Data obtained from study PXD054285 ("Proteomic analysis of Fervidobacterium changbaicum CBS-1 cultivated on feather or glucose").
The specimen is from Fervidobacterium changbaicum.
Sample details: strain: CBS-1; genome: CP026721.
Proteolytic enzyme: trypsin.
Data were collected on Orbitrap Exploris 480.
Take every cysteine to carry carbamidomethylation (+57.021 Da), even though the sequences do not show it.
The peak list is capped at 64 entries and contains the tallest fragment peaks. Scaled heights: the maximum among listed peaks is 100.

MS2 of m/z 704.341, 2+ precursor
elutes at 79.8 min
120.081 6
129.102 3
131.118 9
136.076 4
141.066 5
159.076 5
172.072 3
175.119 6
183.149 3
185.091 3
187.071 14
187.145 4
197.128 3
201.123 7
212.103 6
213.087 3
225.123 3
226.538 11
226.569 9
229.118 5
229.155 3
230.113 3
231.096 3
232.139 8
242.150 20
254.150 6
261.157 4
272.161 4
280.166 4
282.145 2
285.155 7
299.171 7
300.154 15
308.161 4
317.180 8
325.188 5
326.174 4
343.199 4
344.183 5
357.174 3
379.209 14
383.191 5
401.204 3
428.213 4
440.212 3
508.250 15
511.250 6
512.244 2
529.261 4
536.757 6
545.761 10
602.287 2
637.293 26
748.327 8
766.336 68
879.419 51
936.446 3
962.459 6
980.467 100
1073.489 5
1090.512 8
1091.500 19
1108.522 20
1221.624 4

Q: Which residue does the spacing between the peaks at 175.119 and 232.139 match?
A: Gap of 57.020 observed, consistent with residue mass 57.021 for glycine (G).

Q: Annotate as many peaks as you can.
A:
y1: 175.119
y2: 232.139
y3: 379.209
y4: 508.250
y5: 637.293
y6: 766.336
y7: 879.419
y7++: 440.212
y8: 980.467
y9: 1108.522
b2: 187.071
b3: 300.154
b4: 428.213
b5: 529.261
y6-H2O: 748.327
y8-H2O: 962.459
y9-H2O: 1090.512
y9-NH3: 1091.500
y9-H2O++: 545.761
b3-H2O: 282.145
b5-H2O: 511.250
a2: 159.076
a3: 272.161
internal-DL-CO: 201.123
internal-QT-H2O: 212.103
internal-DL: 229.118
internal-QT: 230.113
internal-LQ: 242.150
internal-LQT-H2O: 325.188
internal-LQT: 343.199
internal-TIE: 344.183
internal-DLQ: 357.174
immonium F: 120.081

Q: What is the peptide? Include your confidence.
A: ADLQTIEEEFGR [99%]